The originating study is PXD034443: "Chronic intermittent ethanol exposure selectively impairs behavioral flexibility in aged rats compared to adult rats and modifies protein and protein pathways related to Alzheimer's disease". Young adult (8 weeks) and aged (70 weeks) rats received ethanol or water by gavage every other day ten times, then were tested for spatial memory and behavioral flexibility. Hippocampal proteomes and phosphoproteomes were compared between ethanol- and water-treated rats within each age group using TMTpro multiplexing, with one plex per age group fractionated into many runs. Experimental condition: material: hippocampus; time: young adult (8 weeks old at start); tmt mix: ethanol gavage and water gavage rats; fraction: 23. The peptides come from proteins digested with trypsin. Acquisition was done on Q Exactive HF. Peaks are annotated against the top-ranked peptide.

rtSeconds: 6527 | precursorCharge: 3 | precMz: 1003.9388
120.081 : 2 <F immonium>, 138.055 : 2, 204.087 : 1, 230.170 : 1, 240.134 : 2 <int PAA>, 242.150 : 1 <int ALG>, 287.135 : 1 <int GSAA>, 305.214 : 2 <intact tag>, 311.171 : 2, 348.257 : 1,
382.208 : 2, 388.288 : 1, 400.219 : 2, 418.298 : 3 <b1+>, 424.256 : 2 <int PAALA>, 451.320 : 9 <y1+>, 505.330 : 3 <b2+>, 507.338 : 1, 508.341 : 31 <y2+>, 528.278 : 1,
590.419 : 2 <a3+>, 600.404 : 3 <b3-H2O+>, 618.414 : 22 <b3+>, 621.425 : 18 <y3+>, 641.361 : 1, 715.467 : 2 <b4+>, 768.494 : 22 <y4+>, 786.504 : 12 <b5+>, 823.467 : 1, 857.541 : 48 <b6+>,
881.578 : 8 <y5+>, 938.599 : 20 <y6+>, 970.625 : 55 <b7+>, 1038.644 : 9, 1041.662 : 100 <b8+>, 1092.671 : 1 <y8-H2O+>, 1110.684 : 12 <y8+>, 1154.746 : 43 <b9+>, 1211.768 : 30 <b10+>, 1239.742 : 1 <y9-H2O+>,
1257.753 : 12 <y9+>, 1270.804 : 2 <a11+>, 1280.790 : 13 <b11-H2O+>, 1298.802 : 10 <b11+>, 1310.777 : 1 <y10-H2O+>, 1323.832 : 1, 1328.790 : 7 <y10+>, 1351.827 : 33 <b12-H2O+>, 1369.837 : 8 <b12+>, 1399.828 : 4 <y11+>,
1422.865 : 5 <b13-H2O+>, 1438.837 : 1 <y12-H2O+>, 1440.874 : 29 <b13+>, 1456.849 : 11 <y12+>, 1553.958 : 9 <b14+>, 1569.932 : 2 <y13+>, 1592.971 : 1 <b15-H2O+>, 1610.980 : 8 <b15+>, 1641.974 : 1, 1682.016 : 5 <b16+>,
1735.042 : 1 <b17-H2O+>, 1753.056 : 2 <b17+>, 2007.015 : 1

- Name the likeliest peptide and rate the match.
  [TMTpro]-LSIPAALALGSAALGAAFATGLFLGK[TMTpro]
Confidence: secure

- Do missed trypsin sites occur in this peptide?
  No missed cleavages.